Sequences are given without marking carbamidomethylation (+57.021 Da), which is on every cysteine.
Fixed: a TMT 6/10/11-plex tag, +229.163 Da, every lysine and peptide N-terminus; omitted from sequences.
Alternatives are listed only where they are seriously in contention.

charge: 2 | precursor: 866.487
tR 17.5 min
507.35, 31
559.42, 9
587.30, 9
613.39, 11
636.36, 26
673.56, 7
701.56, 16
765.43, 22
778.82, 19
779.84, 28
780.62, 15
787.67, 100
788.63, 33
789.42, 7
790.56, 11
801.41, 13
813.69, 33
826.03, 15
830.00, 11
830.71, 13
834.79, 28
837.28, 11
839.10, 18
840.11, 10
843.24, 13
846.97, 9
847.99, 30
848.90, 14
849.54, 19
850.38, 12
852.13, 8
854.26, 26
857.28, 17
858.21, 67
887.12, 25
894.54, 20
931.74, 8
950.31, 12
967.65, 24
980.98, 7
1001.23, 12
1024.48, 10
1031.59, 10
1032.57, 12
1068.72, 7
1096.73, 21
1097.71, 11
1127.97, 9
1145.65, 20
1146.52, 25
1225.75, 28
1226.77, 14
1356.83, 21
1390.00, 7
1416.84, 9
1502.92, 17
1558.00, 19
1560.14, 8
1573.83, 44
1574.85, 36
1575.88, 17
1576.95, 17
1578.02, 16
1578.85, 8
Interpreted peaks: 507.35 -> y2 | 559.42 -> a1 | 636.36 -> y3 | 673.56 -> a2 | 701.56 -> b2 | 765.43 -> y4 | 894.54 -> y5 | 967.65 -> b4 | 1031.59 -> y6 | 1068.72 -> a5 | 1096.73 -> b5 | 1097.71 -> b5 isotope | 1145.65 -> y7 | 1225.75 -> b6 | 1226.77 -> b6 isotope | 1356.83 -> b7
Plausible peptides:
* KNHEEEMK (confident, 99%)
Modifications: only the fixed ones
Matched intensity: 24%
Bond coverage: 7 of 7

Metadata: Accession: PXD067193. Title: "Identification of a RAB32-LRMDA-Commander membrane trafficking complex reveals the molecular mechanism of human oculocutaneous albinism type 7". Taxonomy: Homo sapiens. Conditions of this sample: material: GFP-trap pulldown from cultured cells; treatment: GFP-trap pull-down; method: TMT 10plex, high-pH fractionated, SPS-MS3, Proteome Discoverer result file. The sample was digested using trypsin. Dissociation method: CID. The fragment scans are low resolution (about ±0.5 m/z).